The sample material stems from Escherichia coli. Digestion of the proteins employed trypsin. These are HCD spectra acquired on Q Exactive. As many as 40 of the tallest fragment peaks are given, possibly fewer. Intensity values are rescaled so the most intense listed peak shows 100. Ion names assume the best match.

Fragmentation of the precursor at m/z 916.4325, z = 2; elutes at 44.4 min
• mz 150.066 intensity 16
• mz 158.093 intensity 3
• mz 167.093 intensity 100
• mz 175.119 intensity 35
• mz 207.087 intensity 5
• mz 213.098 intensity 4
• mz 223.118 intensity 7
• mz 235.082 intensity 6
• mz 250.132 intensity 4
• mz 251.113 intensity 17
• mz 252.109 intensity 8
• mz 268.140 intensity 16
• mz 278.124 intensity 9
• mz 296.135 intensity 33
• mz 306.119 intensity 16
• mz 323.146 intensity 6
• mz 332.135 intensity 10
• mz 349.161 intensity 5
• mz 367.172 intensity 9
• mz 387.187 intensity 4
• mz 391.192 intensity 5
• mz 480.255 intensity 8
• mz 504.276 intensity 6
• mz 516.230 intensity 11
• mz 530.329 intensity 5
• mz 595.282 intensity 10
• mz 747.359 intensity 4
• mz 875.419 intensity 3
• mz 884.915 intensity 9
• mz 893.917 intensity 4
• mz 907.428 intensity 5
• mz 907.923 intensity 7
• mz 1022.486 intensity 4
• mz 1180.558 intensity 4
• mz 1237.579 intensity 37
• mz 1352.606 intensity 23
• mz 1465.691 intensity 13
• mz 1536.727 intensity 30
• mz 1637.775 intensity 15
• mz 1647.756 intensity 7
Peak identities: a1 at 167.093, y11 at 1237.579, y1 at 175.119, b2 at 296.135, y14 at 1536.727, y12 at 1352.606, a2 at 268.140, y15 at 1637.775, y13 at 1465.691, b5 at 595.282, b3 at 367.172, b2-18 at 278.124, b4 at 480.255, precursor-17^2+ at 907.923, y4 at 504.276, precursor-18^2+ at 907.428, b3-18 at 349.161, y3 at 391.192, y8 at 1022.486, y10 at 1180.558, y6 at 747.359, y7 at 875.419, y1-17 at 158.093
Matches:
1. [Carbamidomethyl]-HTAIDGGTFQNEITDR (confidence 70%)
2. H[Carbamidomethyl]TAIDGGTFQNEITDR (confidence 15%)
Too few site-determining ions to place the modification firmly.
From protein: Alkyl hydroperoxide reductase subunit F (ahpF, P35340)